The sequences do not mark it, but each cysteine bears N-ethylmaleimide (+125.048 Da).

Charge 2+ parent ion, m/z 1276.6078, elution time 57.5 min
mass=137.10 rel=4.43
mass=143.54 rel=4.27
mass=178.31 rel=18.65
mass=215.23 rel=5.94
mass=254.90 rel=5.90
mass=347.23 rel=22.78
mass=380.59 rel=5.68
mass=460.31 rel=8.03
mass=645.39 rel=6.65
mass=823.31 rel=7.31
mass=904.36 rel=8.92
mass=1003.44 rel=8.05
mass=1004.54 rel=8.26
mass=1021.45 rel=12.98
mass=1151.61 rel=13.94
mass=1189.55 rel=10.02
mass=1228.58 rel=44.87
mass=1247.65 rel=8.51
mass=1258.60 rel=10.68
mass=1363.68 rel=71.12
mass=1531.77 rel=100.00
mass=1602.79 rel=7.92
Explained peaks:
y3	347.23
y4	460.31
y6	645.39
b11-18	1003.44
y11	1004.54
b11	1021.45
y12	1151.61
b13	1189.55
y14	1363.68
y16	1531.77
y17	1602.79
Peptide matches:
1. VVSSNSSSDSAPAPDFGGSSANAISLK, 90%
Modifications: none; Theoretical neutral mass: 2551.2038 Da; Backbone bonds with an ion: 8 of 26; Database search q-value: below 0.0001; Protein match: BY PROTMAP: gi|342320658|gb|EGU12597.1| Ribosomal processing [Rhodotorula glutinis ATCC 204091] (FGENESH: predicted gene_1.172, A0A0K3CB04); Taxon: Rhodotorula toruloides; Observed mass: 2551.201 Da; Order not shown by the fragments: V1-S10, P12-A13, P14-D15, G17-A21, N22-A23, S25-K27

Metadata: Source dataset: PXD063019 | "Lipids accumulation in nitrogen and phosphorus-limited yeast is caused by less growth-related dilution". Organisms in this study: Yarrowia lipolytica and Rhodotorula toruloides. Conditions of this sample: strain: IFO0880; material: cells; method: label-free data-dependent acquisition, Orbitrap Fusion Lumos. For digestion, trypsin was used. Ions fragmented via HCD.